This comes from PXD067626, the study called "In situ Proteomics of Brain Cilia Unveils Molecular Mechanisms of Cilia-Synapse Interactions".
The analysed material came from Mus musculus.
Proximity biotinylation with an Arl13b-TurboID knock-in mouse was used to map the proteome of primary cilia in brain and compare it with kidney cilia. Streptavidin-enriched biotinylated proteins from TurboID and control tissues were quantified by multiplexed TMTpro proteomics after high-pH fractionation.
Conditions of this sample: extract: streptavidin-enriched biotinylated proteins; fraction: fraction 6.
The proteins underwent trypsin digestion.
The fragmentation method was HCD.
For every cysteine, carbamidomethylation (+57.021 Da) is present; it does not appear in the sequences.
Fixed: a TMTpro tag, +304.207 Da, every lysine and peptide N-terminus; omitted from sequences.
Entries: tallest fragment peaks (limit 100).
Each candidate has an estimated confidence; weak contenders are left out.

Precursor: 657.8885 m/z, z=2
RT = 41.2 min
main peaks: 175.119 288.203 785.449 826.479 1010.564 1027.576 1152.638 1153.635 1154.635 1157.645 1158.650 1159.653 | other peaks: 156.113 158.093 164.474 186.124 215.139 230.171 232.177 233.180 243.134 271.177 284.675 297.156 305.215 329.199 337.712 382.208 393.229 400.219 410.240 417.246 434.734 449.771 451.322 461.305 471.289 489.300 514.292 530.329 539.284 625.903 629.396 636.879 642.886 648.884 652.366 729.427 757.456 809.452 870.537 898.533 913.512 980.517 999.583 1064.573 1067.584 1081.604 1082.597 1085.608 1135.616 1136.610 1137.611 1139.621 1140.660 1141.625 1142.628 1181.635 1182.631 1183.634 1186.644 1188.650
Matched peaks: y1-NH3 at 158.093; y1 at 175.119; y2-NH3 at 271.177; y2 at 288.203; internal PAQ at 297.156; tag ion at 305.215; y3-NH3 at 400.219; internal PAQL at 410.240; y3 at 417.246; a2 at 461.305; b2-H2O at 471.289; b2 at 489.300; y4 at 530.329; internal PAQLE at 539.284; p-H2O++ at 648.884; internal PAQLEL at 652.366; y6 at 729.427; a5 at 757.456; b5 at 785.449; y7-NH3 at 809.452; y7 at 826.479; a6 at 870.537; b6 at 898.533; y8 at 913.512; a7 at 999.583; b7 at 1027.576; b8 at 1140.660
Leading candidate: PSPAQLELR
Confidence: 0.99
Modifications: only the fixed ones
Theoretical neutral mass: 1313.7628 Da
Explained intensity: 31%
Cleavages seen: 7 of 8
Protein match: Pyridoxal kinase (Pdxk, Q8K183)
Location: 284-292
Species: Mus musculus
Order not fixed by the main ion series: A4-Q5